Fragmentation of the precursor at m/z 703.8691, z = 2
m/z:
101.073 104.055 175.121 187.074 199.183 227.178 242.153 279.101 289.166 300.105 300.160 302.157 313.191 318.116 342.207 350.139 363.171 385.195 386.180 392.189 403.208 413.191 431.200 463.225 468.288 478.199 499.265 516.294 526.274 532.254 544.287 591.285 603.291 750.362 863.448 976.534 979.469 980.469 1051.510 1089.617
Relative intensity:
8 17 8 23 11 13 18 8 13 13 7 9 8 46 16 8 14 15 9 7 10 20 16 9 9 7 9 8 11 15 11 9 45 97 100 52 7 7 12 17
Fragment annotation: 175.121 -> y1+ +R | 289.166 -> y2+ +N | 532.254 -> y4+ +NE | 603.291 -> y5+ +A | 750.362 -> y6+ +F | 863.448 -> y7+ +L | 976.534 -> y8+ +L | 1089.617 -> y9+ +L | 187.074 -> b2+ +EG | 318.116 -> b3+ +M | 431.200 -> b4+ +L | 544.287 -> b5+ +L | 300.105 -> b3-H2O+ | 413.191 -> b4-H2O+ | 526.274 -> b5-H2O+ | 403.208 -> a4+ | 516.294 -> a5+ | 199.183 -> LL-CO internal | 227.178 -> LL internal | 302.157 -> GML internal | 104.055 -> imm(M)
Best match: EGMLLLFANENR
Probability correct: 99%
Other candidates: none
Modified residues: none | Molecular formula: C61H99N17O19S | Theoretical neutral mass: 1405.7024 Da | Error: +15.1 ppm | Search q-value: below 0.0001

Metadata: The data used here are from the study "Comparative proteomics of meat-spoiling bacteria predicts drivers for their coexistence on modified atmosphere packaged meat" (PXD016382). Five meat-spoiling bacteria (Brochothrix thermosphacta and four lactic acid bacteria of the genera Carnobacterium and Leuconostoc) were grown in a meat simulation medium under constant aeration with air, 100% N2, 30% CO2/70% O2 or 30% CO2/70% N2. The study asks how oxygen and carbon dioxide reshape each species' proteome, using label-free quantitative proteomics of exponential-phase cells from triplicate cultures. Digestion of the proteins employed trypsin. Instrument = Q Exactive HF-X; fragmentation = HCD.